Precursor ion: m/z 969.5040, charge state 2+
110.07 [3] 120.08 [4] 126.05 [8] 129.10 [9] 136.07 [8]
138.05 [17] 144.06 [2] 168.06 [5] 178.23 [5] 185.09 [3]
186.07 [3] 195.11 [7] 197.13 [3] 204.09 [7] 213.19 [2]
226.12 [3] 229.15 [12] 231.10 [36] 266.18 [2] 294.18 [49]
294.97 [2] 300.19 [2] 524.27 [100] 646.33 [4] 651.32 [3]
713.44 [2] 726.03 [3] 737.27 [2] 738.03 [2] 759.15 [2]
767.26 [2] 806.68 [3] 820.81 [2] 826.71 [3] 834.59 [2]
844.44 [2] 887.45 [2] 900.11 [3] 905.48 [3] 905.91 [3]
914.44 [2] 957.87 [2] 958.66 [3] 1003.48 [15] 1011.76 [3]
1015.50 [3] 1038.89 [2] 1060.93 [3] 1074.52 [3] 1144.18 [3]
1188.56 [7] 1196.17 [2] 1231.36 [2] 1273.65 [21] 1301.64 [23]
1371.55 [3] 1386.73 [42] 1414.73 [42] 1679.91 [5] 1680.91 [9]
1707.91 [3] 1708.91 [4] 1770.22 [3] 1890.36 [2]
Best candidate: SSPAFRIEDANLIPPVPD - 90%
Molecular formula: C87H136N22O28 | Error: +2.1 ppm | Matched intensity: 70% | Cleavages seen: 7 of 17 | From protein: Thrombospondin-1 (THBS1, P07996) | Residues: 55-72 | Organism: Homo sapiens | Observed mass: 1936.993 Da
Assigned peaks: imm F = 120.08, int(SP) = 185.09, int(PP) = 195.11, int(PV) = 197.13, y2 = 231.10, int(PPV) = 294.18, y5 = 524.27, b6 = 646.33, b9 = 1003.48, b10 = 1074.52, b11 = 1188.56, a12 = 1273.65, b12 = 1301.64, a13 = 1386.73, b13 = 1414.73, a16 = 1679.91, a16 M+1 = 1680.91, b16 = 1707.91, b16 M+1 = 1708.91

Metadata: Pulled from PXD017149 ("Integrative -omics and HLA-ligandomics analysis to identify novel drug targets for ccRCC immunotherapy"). Source species: Homo sapiens. HLA class I (W6/32) and class II (Tü39, L243) peptide complexes immunoaffinity purified from tissue; peptides analysed by reversed-phase nanoLC-MS/MS on LTQ Orbitrap, five technical replicates per sample; Proteome Discoverer search, unspecific cleavage, 5% FDR. Recorded for this sample: material: tumor tissue; clinical group: clear cell renal cell carcinoma; extract: HLA class II peptides (Tü39 and L243 immunoprecipitation). Undigested sample; no protease applied. The instrument was LTQ Orbitrap, and the fragmentation method was HCD.